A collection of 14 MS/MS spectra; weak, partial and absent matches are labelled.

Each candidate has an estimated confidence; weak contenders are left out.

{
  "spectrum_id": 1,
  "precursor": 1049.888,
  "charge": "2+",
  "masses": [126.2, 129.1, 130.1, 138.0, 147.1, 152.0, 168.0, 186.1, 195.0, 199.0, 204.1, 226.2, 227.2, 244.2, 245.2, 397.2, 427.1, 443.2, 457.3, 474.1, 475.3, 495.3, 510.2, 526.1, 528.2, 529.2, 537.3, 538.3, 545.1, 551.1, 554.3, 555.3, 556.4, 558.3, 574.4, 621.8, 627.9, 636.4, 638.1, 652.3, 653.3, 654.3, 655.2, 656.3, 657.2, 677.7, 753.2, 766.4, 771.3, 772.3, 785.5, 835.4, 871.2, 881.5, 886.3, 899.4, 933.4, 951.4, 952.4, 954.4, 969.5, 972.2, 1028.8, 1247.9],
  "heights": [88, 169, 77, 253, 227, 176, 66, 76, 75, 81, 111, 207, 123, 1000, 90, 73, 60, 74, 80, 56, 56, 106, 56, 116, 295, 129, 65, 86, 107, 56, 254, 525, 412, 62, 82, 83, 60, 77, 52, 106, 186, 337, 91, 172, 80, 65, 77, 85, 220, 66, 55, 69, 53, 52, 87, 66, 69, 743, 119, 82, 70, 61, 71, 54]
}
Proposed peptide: no reliable match
Observed mass: 2097.761 Da

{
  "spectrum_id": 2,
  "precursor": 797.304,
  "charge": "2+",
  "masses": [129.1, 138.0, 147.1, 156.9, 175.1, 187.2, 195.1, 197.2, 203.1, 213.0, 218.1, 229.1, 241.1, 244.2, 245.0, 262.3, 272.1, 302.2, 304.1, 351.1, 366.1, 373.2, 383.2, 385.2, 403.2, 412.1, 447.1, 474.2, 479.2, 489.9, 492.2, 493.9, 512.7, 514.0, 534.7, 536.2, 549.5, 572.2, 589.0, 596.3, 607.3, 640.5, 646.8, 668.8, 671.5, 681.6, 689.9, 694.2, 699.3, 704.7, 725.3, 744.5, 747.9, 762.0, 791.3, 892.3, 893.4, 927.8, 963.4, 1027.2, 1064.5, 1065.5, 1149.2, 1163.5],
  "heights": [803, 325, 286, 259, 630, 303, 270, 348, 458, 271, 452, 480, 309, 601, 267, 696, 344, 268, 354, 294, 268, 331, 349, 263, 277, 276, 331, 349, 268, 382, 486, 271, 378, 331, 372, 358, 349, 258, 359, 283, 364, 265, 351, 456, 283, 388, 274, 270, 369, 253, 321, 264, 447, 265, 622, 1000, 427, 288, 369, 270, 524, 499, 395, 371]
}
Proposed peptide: none found
Observed mass: 1592.593 Da

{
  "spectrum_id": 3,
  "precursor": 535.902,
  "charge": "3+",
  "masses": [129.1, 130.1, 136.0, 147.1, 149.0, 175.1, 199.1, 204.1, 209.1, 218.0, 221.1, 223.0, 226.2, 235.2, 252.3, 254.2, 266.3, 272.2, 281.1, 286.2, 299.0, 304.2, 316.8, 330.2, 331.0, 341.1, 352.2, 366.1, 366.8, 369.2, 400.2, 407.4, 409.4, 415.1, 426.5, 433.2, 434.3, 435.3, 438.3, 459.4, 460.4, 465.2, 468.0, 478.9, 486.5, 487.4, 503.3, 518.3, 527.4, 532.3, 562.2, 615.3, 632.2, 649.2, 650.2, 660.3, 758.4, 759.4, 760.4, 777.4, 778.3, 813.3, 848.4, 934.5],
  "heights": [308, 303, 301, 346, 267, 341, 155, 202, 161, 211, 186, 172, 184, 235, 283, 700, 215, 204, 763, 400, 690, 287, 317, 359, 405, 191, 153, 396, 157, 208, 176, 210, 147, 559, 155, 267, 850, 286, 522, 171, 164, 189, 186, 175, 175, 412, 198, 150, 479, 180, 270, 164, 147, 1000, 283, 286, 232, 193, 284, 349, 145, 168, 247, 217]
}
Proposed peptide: RPPT[Phospho]PEAQSEEER
Estimated confidence: 99%
Monoisotopic mass: 1604.6832 Da | Protein match: PAXIP1-associated glutamate-rich protein 1A (Pagr1a, Q99L02) | Observed mass: 1604.684 Da
Ion assignments: 175.1 = y1; 304.2 = y2; 433.2 = y3; 562.2 = y4; 649.2 = y5; 777.4 = y6; 848.4 = y7; 254.2 = b2; 532.3 = b4; 758.4 = b6; 415.1 = b7²⁺; 632.2 = y5-NH3; 760.4 = y6-NH3; 434.3 = b4-H3PO4; 266.3 = b5-H3PO4²⁺; 660.3 = b6-H3PO4; 331.0 = b6-H3PO4²⁺; 129.1 = a1; 226.2 = a2; 503.3 = prec-H3PO4³⁺; 435.3 = b4-H3PO4 M+1; 650.2 = y5 M+1; 778.3 = y6 M+1

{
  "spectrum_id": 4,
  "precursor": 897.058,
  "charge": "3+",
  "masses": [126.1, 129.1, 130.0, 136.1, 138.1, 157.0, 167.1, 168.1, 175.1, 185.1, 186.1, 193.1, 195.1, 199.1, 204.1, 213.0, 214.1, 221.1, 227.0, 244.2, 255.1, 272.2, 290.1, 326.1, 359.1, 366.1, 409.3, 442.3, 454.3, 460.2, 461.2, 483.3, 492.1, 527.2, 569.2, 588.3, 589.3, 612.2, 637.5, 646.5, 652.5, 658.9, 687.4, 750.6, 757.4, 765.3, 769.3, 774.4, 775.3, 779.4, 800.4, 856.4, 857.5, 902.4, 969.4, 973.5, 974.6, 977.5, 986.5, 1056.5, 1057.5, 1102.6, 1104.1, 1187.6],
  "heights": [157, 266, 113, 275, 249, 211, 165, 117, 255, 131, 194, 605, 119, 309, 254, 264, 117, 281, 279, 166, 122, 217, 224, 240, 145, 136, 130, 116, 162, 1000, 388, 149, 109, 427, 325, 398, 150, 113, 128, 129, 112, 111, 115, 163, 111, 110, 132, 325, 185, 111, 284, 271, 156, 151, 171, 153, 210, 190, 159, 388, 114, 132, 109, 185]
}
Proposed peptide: GYSSPEPDIQDSSGS[Phospho]EAQSVKPSTR
Estimated confidence: 40%
Close rivals: GYSSPEPDIQDSS[Phospho]GSEAQSVKPSTR (30%); GYSSPEPDIQDS[Phospho]SGSEAQSVKPSTR (25%)
The fragments leave the site open.
Protein match: Oxysterol-binding protein-related protein 8 (Osbpl8, B9EJ86) | Observed mass: 2688.152 Da
Ion assignments, taking the likeliest candidate: 175.1 = y1; 460.2 = y4; 588.3 = y5; 687.4 = y6; 774.4 = y7; 902.4 = y8; 973.5 = y9; 1102.6 = y10; 986.5 = y18²⁺; 221.1 = b2; 442.3 = y4-H2O; 757.4 = y7-NH3; 290.1 = b3-H2O; 1056.5 = b10-H2O; 193.1 = a2; 136.1 = imm. Y; 461.2 = y4 M+1; 589.3 = y5 M+1; 775.3 = y7 M+1; 1057.5 = b10-H2O M+1

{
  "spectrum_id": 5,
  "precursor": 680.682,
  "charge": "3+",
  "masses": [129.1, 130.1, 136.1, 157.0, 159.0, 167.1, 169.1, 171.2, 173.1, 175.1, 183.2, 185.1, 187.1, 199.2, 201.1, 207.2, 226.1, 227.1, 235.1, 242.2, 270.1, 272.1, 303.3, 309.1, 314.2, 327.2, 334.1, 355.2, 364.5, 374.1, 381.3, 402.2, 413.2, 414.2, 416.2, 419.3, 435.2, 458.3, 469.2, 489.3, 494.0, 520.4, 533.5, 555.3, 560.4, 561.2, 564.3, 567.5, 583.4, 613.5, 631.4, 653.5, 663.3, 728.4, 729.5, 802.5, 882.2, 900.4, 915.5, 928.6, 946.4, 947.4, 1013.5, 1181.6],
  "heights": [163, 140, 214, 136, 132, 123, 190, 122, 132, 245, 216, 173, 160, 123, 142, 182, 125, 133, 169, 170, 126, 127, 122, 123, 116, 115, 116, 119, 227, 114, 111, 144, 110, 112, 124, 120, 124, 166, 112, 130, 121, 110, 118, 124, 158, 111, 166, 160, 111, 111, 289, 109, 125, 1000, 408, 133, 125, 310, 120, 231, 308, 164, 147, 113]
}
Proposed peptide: ERNS[Phospho]YLGLVSLPAASVAGR
Estimated confidence: 98%
Monoisotopic mass: 2039.0201 Da | Protein match: Disabled homolog 2-interacting protein (Dab2ip, Q3UHC7) | Observed mass: 2039.024 Da
Ion assignments: 175.1 = y1; 303.3 = y3; 489.3 = y5; 560.4 = y6; 631.4 = y7; 728.4 = y8; 928.6 = y10; 900.4 = b7; 1013.5 = b8; 469.2 = b4-H3PO4; 802.5 = b7-H3PO4; 915.5 = b8-H3PO4; 458.3 = b8-H3PO4²⁺; 1181.6 = b10-H2O; 402.2 = y4 or b7-H3PO4²⁺; 136.1 = imm. Y; 729.5 = y8 M+1

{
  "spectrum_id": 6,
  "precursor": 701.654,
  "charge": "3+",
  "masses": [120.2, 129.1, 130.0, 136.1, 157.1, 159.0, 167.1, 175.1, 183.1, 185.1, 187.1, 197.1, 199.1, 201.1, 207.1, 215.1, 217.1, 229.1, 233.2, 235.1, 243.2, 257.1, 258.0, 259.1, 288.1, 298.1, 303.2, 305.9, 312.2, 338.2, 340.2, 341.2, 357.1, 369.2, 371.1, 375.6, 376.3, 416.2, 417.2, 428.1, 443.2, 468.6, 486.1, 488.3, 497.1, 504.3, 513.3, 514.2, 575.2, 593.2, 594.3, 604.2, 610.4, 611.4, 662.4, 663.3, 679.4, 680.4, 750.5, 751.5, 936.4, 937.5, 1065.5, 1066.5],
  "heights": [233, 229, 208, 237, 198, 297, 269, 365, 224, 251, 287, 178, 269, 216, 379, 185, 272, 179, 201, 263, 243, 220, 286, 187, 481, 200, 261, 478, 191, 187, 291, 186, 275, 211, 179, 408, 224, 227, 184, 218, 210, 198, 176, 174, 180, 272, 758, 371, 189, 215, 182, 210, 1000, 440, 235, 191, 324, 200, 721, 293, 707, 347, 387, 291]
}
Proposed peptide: FSASEASFLEGEAS[Phospho]PPLGAR
Estimated confidence: 99%
Monoisotopic mass: 2101.9358 Da | Protein match: Microtubule-associated serine/threonine-protein kinase 1 (Mast1, Q9R1L5) | Observed mass: 2101.940 Da
Ion assignments: 175.1 = y1; 303.2 = y3; 416.2 = y4; 513.3 = y5; 610.4 = y6; 235.1 = b2; 593.2 = b6; 157.1 = y1-H2O; 229.1 = y2-NH3; 679.4 = y7-H3PO4; 750.5 = y8-H3PO4; 217.1 = b2-H2O; 288.1 = b3-H2O; 504.3 = b5-H2O; 575.2 = b6-H2O; 207.1 = a2; 305.9 = y6²⁺ or b3; 611.4 = y6 M+1; 751.5 = y8-H3PO4 M+1

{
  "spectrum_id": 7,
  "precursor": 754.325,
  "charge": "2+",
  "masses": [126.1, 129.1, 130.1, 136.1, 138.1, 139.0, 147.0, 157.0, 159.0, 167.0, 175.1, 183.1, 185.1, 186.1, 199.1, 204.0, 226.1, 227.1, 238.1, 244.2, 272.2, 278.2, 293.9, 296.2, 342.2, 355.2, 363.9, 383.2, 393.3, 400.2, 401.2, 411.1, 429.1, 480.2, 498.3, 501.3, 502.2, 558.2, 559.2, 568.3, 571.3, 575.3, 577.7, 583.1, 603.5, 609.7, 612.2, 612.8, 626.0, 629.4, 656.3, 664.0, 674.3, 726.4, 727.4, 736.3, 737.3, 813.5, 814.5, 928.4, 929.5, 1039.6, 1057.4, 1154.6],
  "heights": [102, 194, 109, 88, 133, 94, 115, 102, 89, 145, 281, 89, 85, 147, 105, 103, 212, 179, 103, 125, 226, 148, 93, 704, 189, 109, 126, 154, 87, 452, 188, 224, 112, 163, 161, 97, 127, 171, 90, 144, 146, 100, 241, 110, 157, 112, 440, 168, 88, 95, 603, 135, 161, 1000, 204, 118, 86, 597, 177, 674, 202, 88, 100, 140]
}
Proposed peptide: VSS[Phospho]PEDSPAGTPQR
Estimated confidence: 90%
Close rivals: VS[Phospho]SPEDSPAGTPQR (10%)
The fragments leave the site open.
Monoisotopic mass: 1506.6352 Da | Protein match: Adenomatous polyposis coli protein 2 (Apc2, Q9Z1K7) | Observed mass: 1506.635 Da
Ion assignments, taking the likeliest candidate: 175.1 = y1; 400.2 = y3; 501.3 = y4; 558.2 = y5; 629.4 = y6; 726.4 = y7; 363.9 = y7²⁺; 813.5 = y8; 928.4 = y9; 1057.4 = y10; 1154.6 = y11; 577.7 = y11²⁺; 157.0 = y1-H2O; 383.2 = y3-NH3; 612.2 = y12-H3PO4²⁺; 656.3 = y13-H3PO4²⁺; 159.0 = a2; 727.4 = y7 M+1; 814.5 = y8 M+1; 929.5 = y9 M+1

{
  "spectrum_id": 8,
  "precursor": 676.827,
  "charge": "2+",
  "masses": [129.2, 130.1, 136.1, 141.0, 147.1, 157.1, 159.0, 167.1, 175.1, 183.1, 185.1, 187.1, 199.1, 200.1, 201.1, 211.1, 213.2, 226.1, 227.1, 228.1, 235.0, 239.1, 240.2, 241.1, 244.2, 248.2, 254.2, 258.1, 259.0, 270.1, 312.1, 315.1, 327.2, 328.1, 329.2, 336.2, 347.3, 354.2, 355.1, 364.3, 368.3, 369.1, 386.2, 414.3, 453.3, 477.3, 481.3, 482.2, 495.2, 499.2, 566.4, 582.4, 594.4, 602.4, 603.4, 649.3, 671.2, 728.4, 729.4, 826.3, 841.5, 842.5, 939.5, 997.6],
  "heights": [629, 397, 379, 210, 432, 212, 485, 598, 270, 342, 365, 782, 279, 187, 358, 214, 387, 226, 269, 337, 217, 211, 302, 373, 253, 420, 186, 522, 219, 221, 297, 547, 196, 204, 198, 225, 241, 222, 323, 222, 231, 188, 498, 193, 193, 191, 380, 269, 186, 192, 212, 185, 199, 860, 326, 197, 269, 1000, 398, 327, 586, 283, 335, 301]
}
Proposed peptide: GEAGVLGS[Phospho]PSAVTK
Estimated confidence: 98%
Monoisotopic mass: 1351.6385 Da | Protein match: Unconventional myosin-IXa (Myo9a, Q8C170) | Observed mass: 1351.639 Da
Ion assignments: 147.1 = y1; 248.2 = y2; 347.3 = y3; 602.4 = y6; 826.3 = y8; 939.5 = y9; 187.1 = b2; 258.1 = b3; 315.1 = b4; 414.3 = b5; 129.2 = y1-H2O; 336.2 = y7-H3PO4²⁺; 728.4 = y8-H3PO4; 841.5 = y9-H3PO4; 997.6 = y11-H3PO4; 240.2 = b3-H2O; 566.4 = b7-H2O; 159.0 = a2; 386.2 = a5; 499.2 = a6 or y11-H3PO4²⁺; 603.4 = y6 M+1; 729.4 = y8-H3PO4 M+1; 842.5 = y9-H3PO4 M+1

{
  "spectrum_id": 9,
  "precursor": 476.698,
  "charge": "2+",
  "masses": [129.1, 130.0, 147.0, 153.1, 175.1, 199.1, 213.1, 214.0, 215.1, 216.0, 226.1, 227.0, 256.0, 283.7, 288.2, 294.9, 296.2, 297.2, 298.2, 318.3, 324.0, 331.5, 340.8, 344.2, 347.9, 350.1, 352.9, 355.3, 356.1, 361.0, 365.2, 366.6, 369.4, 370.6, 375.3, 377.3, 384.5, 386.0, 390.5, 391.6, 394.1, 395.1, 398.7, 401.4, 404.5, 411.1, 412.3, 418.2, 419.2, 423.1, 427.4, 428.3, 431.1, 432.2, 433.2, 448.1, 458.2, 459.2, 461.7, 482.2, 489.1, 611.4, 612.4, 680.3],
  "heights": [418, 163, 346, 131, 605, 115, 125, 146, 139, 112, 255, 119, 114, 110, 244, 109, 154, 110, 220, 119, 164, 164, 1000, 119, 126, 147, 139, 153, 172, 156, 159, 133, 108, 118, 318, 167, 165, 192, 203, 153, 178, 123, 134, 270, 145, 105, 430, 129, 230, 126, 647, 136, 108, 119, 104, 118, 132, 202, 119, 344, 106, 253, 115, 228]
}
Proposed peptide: SSS[Phospho]EGHLR
Estimated confidence: 70%
Close rivals: SS[Phospho]SEGHLR (20%); S[Phospho]SSEGHLR (5%)
The fragments leave the site open.
Protein match: Protein piccolo (Pclo, Q9QYX7) | Observed mass: 951.381 Da
Ion assignments, taking the likeliest candidate: 288.2 = y2; 482.2 = y4; 611.4 = y5; 147.0 = a2; 175.1 = y1 or b2; 340.8 = b7-H3PO4²⁺ or y6-H3PO4²⁺; 680.3 = b7-H3PO4 or y6-H3PO4; 427.4 = prec-H3PO4²⁺; 612.4 = y5 M+1

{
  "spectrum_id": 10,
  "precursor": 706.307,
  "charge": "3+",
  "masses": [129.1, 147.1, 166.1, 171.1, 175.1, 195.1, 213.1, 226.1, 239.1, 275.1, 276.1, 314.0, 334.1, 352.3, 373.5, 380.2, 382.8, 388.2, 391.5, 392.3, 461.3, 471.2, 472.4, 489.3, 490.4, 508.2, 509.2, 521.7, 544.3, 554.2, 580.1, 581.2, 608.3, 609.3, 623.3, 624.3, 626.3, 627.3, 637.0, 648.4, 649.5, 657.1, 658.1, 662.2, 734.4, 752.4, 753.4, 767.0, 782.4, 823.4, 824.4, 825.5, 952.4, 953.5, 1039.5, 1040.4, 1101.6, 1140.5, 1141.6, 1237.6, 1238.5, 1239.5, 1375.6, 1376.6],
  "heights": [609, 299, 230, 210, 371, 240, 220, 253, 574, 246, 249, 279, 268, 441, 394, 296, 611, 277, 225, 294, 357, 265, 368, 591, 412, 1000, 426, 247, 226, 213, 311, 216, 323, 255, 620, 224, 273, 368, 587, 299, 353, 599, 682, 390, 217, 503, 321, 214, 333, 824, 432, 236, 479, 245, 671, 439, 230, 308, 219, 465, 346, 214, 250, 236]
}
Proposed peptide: HTLHHSS[Phospho]PTSEAEDFVSR
Estimated confidence: 70%
Close rivals: HTLHHS[Phospho]SPTSEAEDFVSR (30%)
The fragments leave the site open.
Protein match: Netrin receptor UNC5A (Unc5a, Q8K1S4) | Observed mass: 2115.899 Da
Ion assignments, taking the likeliest candidate: 175.1 = y1; 508.2 = y4; 623.3 = y5; 752.4 = y6; 823.4 = y7; 952.4 = y8; 1039.5 = y9; 1140.5 = y10; 1237.6 = y11; 627.3 = y16³⁺; 239.1 = b2; 352.3 = b3; 489.3 = b4; 626.3 = b5; 734.4 = y6-H2O; 471.2 = b4-H2O; 608.3 = b5-H2O; 782.4 = b7-H3PO4; 509.2 = y4 M+1; 624.3 = y5 M+1; 753.4 = y6 M+1; 824.4 = y7 M+1; 953.5 = y8 M+1; 1040.4 = y9 M+1; 1141.6 = y10 M+1; 1238.5 = y11 M+1

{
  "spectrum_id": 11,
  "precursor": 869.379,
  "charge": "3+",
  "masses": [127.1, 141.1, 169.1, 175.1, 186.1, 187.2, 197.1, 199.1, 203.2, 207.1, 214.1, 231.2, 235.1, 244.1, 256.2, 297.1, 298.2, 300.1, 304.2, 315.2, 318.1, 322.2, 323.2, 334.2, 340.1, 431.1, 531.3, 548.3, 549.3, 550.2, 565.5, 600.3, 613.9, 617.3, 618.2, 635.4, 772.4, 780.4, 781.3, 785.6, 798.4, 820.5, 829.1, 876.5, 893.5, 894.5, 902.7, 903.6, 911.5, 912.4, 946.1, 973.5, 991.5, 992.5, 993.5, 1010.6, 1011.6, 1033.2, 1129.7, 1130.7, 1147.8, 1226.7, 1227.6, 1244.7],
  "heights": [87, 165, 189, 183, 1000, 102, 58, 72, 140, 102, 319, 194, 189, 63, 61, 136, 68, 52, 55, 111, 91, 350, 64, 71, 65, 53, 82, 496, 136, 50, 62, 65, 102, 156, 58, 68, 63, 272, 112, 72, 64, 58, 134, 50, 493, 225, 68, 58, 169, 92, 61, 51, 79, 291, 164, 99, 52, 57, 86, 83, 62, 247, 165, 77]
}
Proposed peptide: NVTESSSFSGGDNPHVLYS[Phospho]PEFR
Estimated confidence: 50%
Close rivals: NVTESSSFS[Phospho]GGDNPHVLYSPEFR (35%)
The fragments leave the site open.
Protein match: Myelin-associated glycoprotein (Mag, P20917) | Observed mass: 2605.115 Da
Ion assignments, taking the likeliest candidate: 175.1 = y1; 322.2 = y2; 548.3 = y4; 991.5 = y7; 214.1 = b2; 315.2 = b3; 531.3 = b5; 304.2 = y2-H2O; 617.3 = y5-H3PO4; 780.4 = y6-H3PO4; 893.5 = y7-H3PO4; 992.5 = y8-H3PO4; 1129.7 = y9-H3PO4; 565.5 = y9-H3PO4²⁺; 1226.7 = y10-H3PO4; 613.9 = y10-H3PO4²⁺; 785.6 = y14-H3PO4²⁺; 829.1 = y15-H3PO4²⁺; 902.7 = y16-H3PO4²⁺; 946.1 = y17-H3PO4²⁺; 1033.2 = y19-H3PO4²⁺; 197.1 = b2-NH3; 297.1 = b3-H2O; 600.3 = b6-H2O; 186.1 = a2; 911.5 = a9; 549.3 = y4 M+1; 781.3 = y6-H3PO4 M+1; 894.5 = y7-H3PO4 M+1; 993.5 = y8-H3PO4 M+1

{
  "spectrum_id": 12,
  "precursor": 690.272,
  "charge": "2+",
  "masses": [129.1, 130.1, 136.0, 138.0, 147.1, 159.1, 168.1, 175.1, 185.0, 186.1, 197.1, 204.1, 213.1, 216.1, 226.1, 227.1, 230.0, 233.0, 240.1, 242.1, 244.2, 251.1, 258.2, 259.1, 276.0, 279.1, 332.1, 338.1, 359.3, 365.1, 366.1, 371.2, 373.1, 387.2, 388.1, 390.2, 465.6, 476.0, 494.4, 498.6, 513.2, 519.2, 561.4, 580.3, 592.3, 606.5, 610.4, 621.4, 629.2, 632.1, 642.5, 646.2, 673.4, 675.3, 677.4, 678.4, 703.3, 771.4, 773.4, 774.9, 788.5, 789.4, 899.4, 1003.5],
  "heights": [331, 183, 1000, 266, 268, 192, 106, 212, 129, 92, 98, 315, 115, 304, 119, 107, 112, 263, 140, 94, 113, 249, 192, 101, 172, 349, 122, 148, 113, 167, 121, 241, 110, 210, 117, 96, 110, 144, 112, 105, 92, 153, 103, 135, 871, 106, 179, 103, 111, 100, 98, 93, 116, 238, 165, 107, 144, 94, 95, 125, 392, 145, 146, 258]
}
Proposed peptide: YDSQLS[Phospho]SNEEK
Estimated confidence: 85%
Close rivals: YDSQLSS[Phospho]NEEK (15%)
The fragments leave the site open.
Monoisotopic mass: 1378.5290 Da | Protein match: Zinc transporter ZIP6 (Slc39a6, Q8C145) | Observed mass: 1378.529 Da
Ion assignments, taking the likeliest candidate: 147.1 = y1; 276.0 = y2; 519.2 = y4; 773.4 = y6; 279.1 = b2; 494.4 = b4; 129.1 = y1-H2O; 675.3 = y6-H3PO4; 788.5 = y7-H3PO4; 1003.5 = y9-H3PO4; 251.1 = a2; 338.1 = a3; 387.2 = y6²⁺ or y3-H2O; 789.4 = y7-H3PO4 M+1

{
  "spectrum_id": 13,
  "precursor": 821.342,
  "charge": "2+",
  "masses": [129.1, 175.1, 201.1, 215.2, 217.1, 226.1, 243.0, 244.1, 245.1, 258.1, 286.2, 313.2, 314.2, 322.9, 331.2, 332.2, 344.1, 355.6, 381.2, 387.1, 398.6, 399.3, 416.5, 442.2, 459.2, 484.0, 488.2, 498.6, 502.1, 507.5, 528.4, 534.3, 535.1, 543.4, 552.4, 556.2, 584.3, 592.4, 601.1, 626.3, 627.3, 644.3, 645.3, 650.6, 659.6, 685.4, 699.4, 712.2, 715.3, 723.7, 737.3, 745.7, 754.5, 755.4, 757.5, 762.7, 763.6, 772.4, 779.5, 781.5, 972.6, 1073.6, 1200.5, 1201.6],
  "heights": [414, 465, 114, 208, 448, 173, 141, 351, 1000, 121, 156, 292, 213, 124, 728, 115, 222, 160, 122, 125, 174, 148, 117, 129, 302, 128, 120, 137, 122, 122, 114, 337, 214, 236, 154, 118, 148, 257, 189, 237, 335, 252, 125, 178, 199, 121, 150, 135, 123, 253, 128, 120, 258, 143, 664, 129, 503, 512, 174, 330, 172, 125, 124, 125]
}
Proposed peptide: DEVDAAEST[Phospho]PTDRR
Estimated confidence: 75%
Close rivals: DEVDAAES[Phospho]TPTDRR (25%)
The fragments leave the site open.
Protein match: Band 4.1-like protein 3 (Epb41l3, Q9WV92) | Observed mass: 1640.669 Da
Ion assignments, taking the likeliest candidate: 175.1 = y1; 331.2 = y2; 644.3 = y5; 592.4 = y10²⁺; 699.4 = y12²⁺; 245.1 = b2; 344.1 = b3; 459.2 = b4; 313.2 = y2-H2O; 626.3 = y5-H2O; 627.3 = y5-NH3; 543.4 = y10-H3PO4²⁺; 1200.5 = y11-H3PO4; 712.2 = b7-H2O; 685.4 = b13-H3PO4²⁺; 217.1 = a2; 601.1 = b6 or y11-H3PO4²⁺; 772.4 = prec-H3PO4²⁺; 645.3 = y5 M+1

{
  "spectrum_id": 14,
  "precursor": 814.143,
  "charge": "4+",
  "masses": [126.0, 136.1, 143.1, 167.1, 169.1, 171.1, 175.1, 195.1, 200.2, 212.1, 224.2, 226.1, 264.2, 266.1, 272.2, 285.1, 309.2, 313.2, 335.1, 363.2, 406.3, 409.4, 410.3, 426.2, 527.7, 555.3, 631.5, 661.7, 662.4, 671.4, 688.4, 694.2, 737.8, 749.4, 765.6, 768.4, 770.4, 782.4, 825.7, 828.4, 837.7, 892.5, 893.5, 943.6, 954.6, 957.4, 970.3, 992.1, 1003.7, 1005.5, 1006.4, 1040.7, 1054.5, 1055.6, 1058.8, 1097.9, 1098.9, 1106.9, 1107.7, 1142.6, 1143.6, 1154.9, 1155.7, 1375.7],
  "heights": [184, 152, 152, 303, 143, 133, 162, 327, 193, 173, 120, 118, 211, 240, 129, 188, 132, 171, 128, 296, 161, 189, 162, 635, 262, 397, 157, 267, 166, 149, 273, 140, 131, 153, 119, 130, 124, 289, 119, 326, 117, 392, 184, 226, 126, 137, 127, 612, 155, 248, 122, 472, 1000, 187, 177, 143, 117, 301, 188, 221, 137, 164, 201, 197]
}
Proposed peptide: none found
Observed mass: 3252.543 Da

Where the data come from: Sample source (organism): Mus musculus. What were the spectra measured on? Orbitrap Fusion Lumos. Fragment tolerance: 0.5 m/z.